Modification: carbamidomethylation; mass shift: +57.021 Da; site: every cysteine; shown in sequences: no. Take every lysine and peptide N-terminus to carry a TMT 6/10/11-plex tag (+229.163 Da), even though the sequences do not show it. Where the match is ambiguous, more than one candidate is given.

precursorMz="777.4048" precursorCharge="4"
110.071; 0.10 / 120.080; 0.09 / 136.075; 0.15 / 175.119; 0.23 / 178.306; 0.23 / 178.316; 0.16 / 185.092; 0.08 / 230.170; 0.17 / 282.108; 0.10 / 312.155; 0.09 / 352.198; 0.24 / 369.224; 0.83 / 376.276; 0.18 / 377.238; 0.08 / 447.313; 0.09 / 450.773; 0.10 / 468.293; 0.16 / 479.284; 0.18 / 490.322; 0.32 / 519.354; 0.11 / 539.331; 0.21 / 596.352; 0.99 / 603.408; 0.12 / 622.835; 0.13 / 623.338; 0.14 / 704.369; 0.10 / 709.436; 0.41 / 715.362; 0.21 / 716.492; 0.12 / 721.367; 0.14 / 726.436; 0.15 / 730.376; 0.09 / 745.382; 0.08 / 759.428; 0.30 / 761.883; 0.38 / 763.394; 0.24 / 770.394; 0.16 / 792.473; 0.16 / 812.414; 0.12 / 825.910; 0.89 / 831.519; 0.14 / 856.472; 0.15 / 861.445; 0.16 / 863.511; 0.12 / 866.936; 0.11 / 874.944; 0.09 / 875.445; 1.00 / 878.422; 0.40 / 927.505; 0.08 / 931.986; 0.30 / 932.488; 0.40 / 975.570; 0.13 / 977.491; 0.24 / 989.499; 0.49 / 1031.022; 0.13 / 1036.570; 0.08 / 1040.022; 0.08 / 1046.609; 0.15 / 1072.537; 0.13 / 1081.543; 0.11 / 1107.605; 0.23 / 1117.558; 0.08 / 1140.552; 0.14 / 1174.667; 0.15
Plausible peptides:
* FIPSNTFAHYDQVLDTTAM[Oxidation]LGAVPPR (high, 99%)
Modified residues: oxidation on M19 | Molecular formula: C138[13C]4H217N34[15N]O41S | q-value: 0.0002 | Measured neutral mass: 3105.590 Da
Peaks accounted for: 110.071 Imm-H, 120.080 Imm-F, 136.075 Imm-Y, 175.119 y1, 185.092 PS internal, 230.170 cleaved tag, 352.198 y3-NH3, 369.224 y3, 377.238 b1, 468.293 y4, 490.322 b2, 539.331 y5, 596.352 y6, 622.835 b9^2, 623.338 b9^2+i, 704.369 b10^2, 709.436 y7, 761.883 b11^2, 792.473 y8-CH4SO, 825.910 b12^2, 856.472 y8, 863.511 y9-CH4SO, 866.936 b13-NH3^2, 875.445 b13^2, 927.505 y9, 931.986 b14^2, 932.488 b14^2+i, 989.499 b15^2, 1031.022 b16-H2O^2, 1036.570 b7, 1040.022 b16^2, 1081.543 b17-H2O^2, 1107.605 b8, 1117.558 b18-NH3^2

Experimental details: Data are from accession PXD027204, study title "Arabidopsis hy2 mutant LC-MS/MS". The sample was sourced from Arabidopsis thaliana. The sample: strain: Col-4; material: seedlings; genotype: wild type; medium: half-strength Murashige and Skoog, 1% sucrose, agar; fraction: 5. Digestion of the proteins employed trypsin. The instrument was Orbitrap Fusion Lumos, and the fragmentation method was HCD.